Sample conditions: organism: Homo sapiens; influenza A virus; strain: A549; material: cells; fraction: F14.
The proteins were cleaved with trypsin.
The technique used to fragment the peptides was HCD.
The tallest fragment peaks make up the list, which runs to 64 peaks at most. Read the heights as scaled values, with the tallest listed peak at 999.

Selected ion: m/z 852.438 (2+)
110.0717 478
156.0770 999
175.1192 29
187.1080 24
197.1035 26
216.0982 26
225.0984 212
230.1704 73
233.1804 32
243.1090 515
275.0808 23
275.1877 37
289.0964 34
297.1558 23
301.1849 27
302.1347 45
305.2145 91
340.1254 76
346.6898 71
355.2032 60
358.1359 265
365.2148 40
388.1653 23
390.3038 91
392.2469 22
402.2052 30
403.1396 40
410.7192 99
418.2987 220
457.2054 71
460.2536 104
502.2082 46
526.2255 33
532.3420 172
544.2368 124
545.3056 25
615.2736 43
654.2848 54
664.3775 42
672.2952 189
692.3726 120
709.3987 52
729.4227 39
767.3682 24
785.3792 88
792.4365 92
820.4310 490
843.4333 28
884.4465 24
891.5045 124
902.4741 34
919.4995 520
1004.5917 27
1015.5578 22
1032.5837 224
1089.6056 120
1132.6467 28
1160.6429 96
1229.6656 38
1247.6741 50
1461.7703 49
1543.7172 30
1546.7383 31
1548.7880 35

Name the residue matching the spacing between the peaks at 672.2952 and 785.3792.
Between the peaks lies a gap of 113.0840, matching leucine or isoleucine (L/I), for which the residue mass is 113.0841.

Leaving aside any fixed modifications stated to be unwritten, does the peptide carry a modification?
Yes, the peptide bears a TMTpro tag on the N-terminus and carbamidomethylation on C3.

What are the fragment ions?
y1 156.08 | b5 919.50 | y2 243.11 | b4 820.43 | Imm-H 110.07 | y3 358.14 | b6 1032.58 | b1 418.30 | y2-H2O 225.10 | y7 672.30 | b2 532.34 | y5 544.24 | a5 891.50 | b3 692.37 | b7 1089.61 | b8 1160.64 | a4 792.44 | a1 390.30 | intact tag 305.21 | y8 785.38 | y3-H2O 340.13 | y4 457.21 | y7-H2O 654.28 | b9 1247.67 | b11 1461.77 | int NC(cam)QV 502.21 | int SVD 302.13 | y6 615.27 | a3 664.38 | int NC(cam)Q 403.14 | b9-H2O 1229.67 | b5-NH3 902.47 | int C(cam)Q 289.10 | y5-H2O 526.23 | a8 1132.65 | precursor-H2O(2+) 843.43 | a6 1004.59 | int GAS 216.10 | int SV 187.11 | y8-H2O 767.37 | y9 884.45 | int C(cam)QV 388.17 | int NC(cam) 275.08 | b6-NH3 1015.56

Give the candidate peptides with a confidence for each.
(tmtpro)-LNC(cam)QVIGASVDSH
Estimated confidence: secure

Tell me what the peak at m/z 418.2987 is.
mz=418.2987; ion=b1; description=the first residue (L), charge 1+

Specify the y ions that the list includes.
y1, y2, y3, y4, y5, y6, y7, y8 and y9.

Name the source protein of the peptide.
Peroxiredoxin-1 (PRDX1, Q06830, Homo sapiens), residues 69 to 81.